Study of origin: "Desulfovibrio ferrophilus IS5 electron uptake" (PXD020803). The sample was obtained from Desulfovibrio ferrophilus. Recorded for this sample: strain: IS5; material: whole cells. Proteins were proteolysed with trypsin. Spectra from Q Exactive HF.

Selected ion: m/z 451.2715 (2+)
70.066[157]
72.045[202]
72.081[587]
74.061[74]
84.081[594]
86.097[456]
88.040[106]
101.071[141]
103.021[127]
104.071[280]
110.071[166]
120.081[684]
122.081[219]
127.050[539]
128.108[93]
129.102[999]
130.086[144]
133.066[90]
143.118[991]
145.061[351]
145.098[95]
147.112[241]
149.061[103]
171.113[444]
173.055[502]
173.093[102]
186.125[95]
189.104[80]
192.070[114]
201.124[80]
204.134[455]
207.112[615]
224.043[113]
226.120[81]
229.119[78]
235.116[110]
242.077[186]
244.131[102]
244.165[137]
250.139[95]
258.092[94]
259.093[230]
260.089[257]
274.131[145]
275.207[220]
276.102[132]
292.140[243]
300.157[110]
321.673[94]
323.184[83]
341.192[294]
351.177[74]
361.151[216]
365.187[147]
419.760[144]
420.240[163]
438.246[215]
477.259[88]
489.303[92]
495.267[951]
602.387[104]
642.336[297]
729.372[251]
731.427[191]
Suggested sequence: AVEIVDKK
Confidence in the match: fair, 75%
Could also be: none
Precursor neutral mass: 900.528 Da
Peak labels:
y1 147.112
y2 275.207
y4 489.303
y5 602.387
y6 731.427
b2 171.113
b3 300.157
y1-H2O 129.102
y1-NH3 130.086
a2 143.118
Imm-V 72.081
Imm-K-NH3 84.081
Imm-L/I 86.097
Imm-D 88.040